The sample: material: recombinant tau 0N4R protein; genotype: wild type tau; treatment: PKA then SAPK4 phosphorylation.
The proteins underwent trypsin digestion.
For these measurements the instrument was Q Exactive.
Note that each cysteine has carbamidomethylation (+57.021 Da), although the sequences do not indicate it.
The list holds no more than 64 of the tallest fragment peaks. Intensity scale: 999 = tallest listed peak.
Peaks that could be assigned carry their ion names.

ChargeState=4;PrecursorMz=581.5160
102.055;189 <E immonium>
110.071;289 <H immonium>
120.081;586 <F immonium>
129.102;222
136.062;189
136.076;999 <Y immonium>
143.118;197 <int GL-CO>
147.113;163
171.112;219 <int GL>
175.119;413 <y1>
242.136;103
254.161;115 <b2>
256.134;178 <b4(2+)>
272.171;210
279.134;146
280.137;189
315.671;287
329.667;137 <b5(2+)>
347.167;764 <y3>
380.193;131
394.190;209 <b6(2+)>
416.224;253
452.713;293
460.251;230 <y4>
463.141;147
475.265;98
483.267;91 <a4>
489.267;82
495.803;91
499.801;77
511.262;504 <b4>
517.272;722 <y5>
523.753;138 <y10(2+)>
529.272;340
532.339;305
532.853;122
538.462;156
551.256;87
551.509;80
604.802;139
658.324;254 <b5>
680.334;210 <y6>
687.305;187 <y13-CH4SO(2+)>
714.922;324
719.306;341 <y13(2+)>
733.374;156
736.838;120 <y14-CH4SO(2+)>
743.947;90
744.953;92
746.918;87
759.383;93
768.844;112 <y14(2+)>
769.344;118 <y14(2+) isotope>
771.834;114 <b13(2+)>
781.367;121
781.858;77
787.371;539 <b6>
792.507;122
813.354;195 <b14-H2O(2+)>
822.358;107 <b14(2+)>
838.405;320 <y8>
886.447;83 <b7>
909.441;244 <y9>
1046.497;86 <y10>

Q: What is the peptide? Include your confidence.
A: {"PRQEFEVM[Oxidation]EDHAGTYGLGDR": "99%"}

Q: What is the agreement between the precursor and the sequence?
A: Theoretical m/z = 581.5157, thus error = +0.6 ppm.

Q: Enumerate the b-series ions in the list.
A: b2, b4, b5, b6, b7, b13 and b14.

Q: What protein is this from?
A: Microtubule-associated protein tau (MAPT, P10636), residues 4 to 23.